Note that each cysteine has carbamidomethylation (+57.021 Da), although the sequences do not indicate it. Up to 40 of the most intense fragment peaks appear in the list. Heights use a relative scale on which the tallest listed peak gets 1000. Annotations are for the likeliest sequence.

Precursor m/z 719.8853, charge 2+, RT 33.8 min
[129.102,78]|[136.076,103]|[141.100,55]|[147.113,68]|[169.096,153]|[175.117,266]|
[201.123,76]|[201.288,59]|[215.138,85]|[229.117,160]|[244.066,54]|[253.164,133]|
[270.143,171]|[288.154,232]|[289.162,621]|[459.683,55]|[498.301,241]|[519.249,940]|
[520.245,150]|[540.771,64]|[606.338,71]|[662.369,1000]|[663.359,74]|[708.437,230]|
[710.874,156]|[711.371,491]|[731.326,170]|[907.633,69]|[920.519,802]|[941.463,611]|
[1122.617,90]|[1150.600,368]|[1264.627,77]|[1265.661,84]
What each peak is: 175.117 is y1 | 201.123 is a2 | 229.117 is b2 | 289.162 is y2 | 498.301 is b4 | 519.249 is y4 | 540.771 is y9-NH3 2+ | 662.369 is y11 2+ | 708.437 is b6 | 710.874 is precursor-H2O 2+ | 711.371 is precursor-NH3 2+ | 731.326 is y6 | 920.519 is b8 | 941.463 is y8 | 1150.600 is b10
Rank 1: DLLRPIPDTENR
Confidence: almost certain, 99%
Modifications: none
Monoisotopic mass: 1437.7576 Da
Precursor mass error: -1.1 ppm
Species: Caenorhabditis elegans
Precursor neutral mass: 1437.756 Da

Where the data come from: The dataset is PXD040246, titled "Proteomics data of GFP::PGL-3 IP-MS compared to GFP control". Organism(s): Caenorhabditis elegans. Experimental condition: material: embryos; treatment: heat stress (26 °C); extract: GFP-Trap immunoprecipitation. Enzymatic digestion was performed using trypsin. Recorded with HCD fragmentation (instrument: Orbitrap Exploris 480).